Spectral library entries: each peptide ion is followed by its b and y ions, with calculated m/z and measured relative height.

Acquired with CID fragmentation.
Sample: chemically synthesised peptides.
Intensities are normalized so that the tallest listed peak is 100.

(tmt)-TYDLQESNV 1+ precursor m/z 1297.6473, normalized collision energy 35
494.281 8 b2
609.308 100 b3
722.392 33 b4
850.451 68 b5
967.437 2 y8
979.493 95 b6
1066.525 45 b7
1180.568 65 b8

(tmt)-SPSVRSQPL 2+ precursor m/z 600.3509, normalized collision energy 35
229.155 30 y2
317.202 44 b1
378.732 24 b5 2+
414.255 10 b2
422.248 14 b6 2+
486.277 36 b7 2+
501.287 16 b3
534.804 20 b8 2+
699.415 3 y6
756.457 3 b5
786.447 4 y7
843.489 4 b6
883.500 100 y8
971.547 20 b7

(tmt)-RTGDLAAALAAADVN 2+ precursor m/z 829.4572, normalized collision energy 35
457.766 3 b7 2+
493.285 4 b8 2+
544.340 2 b3
549.827 7 b9 2+
585.346 10 b10 2+
620.864 12 b11 2+
656.383 24 b12 2+
659.367 14 b4
713.896 100 b13 2+
763.430 47 b14 2+
772.451 15 b5
843.489 1 b6
914.526 4 b7
985.563 4 b8
1098.647 4 b9
1169.684 6 b10
1240.721 3 b11
1311.758 2 b12
1426.785 1 b13

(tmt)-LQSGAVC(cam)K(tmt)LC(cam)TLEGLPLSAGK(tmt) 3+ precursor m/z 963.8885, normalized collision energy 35
343.254 5 b1
376.276 5 y1
401.255 2 y6 2+
433.297 8 y2
471.313 5 b2
504.334 6 y3
558.345 3 b3
591.366 14 y4
615.366 2 b4
651.884 9 b8 2+
686.403 7 b5
704.450 3 y5
708.426 15 b9 2+
785.472 7 b6
788.441 13 b10 2+
801.503 100 y6
838.965 17 b11 2+
895.507 25 b12 2+
914.587 7 y7
945.503 20 b7
971.609 16 y8
973.081 7 y14 2+
988.539 47 b14 2+
1045.081 76 b15 2+
1053.097 5 y15 2+
1093.608 2 b16 2+
1100.651 12 y9
1102.631 3 y16 2+
1138.150 3 y17 2+
1150.150 6 b17 2+
1166.660 8 y18 2+
1193.666 7 b18 2+
1210.176 15 y19 2+
1213.735 6 y10
1229.184 5 b19 2+
1257.695 5 b20 2+
1274.206 16 y20 2+
1302.760 1 b8
1314.783 5 y11
1415.844 2 b9
1474.814 6 y12
1587.898 2 y13

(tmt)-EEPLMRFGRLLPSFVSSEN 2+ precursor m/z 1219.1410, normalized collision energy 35
359.213 2 b1
488.255 9 b2
673.366 2 b9 2+
698.392 3 b4
729.908 1 b10 2+
786.450 4 b11 2+
829.433 3 b5
834.977 3 b12 2+
866.389 4 y8
870.448 2 y15 2+
878.492 3 b13 2+
952.027 6 b14 2+
975.517 17 y17 2+
979.473 3 y9
985.534 6 b6
1001.561 8 b15 2+
1040.038 15 y18 2+
1045.077 2 b16 2+
1088.593 7 b17 2+
1132.602 14 b7
1153.114 100 b18 2+
1189.624 26 b8
1305.680 3 y12
1345.725 3 b9
1452.748 3 y13
1458.809 2 b10
1571.893 6 b11
1950.027 2 y17

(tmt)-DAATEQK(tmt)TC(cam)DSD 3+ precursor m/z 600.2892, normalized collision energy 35
221.077 8 y2
336.104 8 y3
345.197 15 b1
416.234 5 b2
477.724 11 y6 2+
487.271 32 b3
496.134 21 y4
541.753 29 y7 2+
588.319 95 b4
601.843 3 b7 2+
652.367 47 b8 2+
656.798 11 y9 2+
692.317 13 y10 2+
717.362 44 b5
727.835 8 y11 2+
732.382 100 b9 2+
789.895 32 b10 2+
833.411 5 b11 2+
845.420 13 b6
954.440 5 y6
1082.499 2 y7

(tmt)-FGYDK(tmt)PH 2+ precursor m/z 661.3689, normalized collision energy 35
253.130 3 y2
377.239 7 b1
434.260 2 b2
473.253 8 y6 2+
535.308 42 b5 2+
583.834 32 b6 2+
597.323 10 b3
610.387 36 y3
712.350 100 b4
725.414 5 y4
888.478 2 y5
945.499 13 y6
1069.608 9 b5
1166.661 11 b6

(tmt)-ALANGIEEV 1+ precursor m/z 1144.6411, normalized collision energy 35
376.171 4 y3
414.291 14 b2
485.328 19 b3
599.371 29 b4
656.393 40 b5
660.320 1 y6
769.477 69 b6
844.441 3 y8
898.520 68 b7
1027.562 100 b8

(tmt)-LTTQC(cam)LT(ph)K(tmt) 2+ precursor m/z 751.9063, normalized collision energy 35
343.254 25 b1
376.276 100 y1
444.302 16 b2
530.259 5 y6 2+
545.350 17 b3
557.290 8 y2
580.783 6 y7 2+
670.374 26 y3
673.408 28 b4
830.404 4 y4
833.439 10 b5
946.523 20 b6
958.463 3 y5
1059.511 4 y6
1127.537 7 b7
1160.558 14 y7

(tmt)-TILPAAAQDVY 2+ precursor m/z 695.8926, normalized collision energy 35
444.302 25 b2
524.235 12 y4
557.386 100 b3
595.272 19 y5
666.309 19 y6
725.476 37 b5
796.513 62 b6
834.399 56 y8
867.550 50 b7
947.483 19 y9
995.609 12 b8
1110.636 25 b9

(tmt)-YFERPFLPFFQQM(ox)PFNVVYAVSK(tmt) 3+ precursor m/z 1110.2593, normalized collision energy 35
376.276 10 y1
463.308 30 y2
562.376 25 y3
591.829 5 b7 2+
633.413 30 y4
640.355 5 b8 2+
669.345 5 b3
787.424 10 b10 2+
796.477 80 y5
825.446 10 b4
851.453 20 b11 2+
895.545 65 y6
915.482 70 b12 2+
922.498 10 b5
989.000 35 b13 2+
994.613 25 y7
1037.526 10 b14 2+
1069.567 20 b6
1074.063 35 y16 2+
1168.082 20 b16 2+
1182.651 30 b7
1204.140 5 y18 2+
1217.616 70 b17 2+
1252.666 10 y19 2+
1255.725 5 y9
1267.151 65 b18 2+
1330.717 15 y20 2+
1348.682 35 b19 2+
1352.778 100 y10
1384.201 30 b20 2+
1426.772 10 b9
1433.735 25 b21 2+
1468.772 10 y22 2+
1477.251 10 b22 2+
1499.813 10 y11
1573.840 15 b10
1701.899 10 b11
1829.958 10 b12
1976.993 10 b13

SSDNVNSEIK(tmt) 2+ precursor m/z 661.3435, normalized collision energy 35
376.276 100 y1
404.141 6 b4
410.242 1 y5 2+
459.777 3 y6 2+
489.360 69 y2
503.210 41 b5
516.798 4 y7 2+
574.311 11 y8 2+
617.253 24 b6
618.402 49 y3
704.285 8 b7
705.434 37 y4
819.477 94 y5
833.327 16 b8
918.546 13 y6
946.411 31 b9
1032.589 2 y7
1147.616 2 y8

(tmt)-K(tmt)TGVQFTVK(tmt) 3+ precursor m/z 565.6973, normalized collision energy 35
294.218 4 b1 2+
344.742 5 b2 2+
373.252 27 b3 2+
376.276 42 y1
422.786 48 b4 2+
475.344 36 y2
486.816 100 b5 2+
554.832 3 y8 2+
576.392 38 y3
587.428 5 b1
610.874 47 b7 2+
660.408 18 b8 2+
688.476 2 b2
723.460 46 y4
745.497 5 b3
844.566 11 b4
851.519 18 y5
950.587 3 y6
972.624 5 b5
1007.609 4 y7
1108.656 3 y8
1119.693 2 b6
1220.740 1 b7
1319.809 1 b8

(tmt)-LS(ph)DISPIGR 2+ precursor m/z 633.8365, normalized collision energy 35
232.140 8 y2
343.254 26 b1
345.224 16 y3
379.214 2 y7 2+
442.277 42 y4
462.713 3 y8 2+
510.253 12 b2
529.309 41 y5
625.280 73 b3
642.393 100 y6
738.364 23 b4
757.420 39 y7
825.396 6 b5
922.448 2 b6
924.419 7 y8
1035.532 9 b7
1092.554 8 b8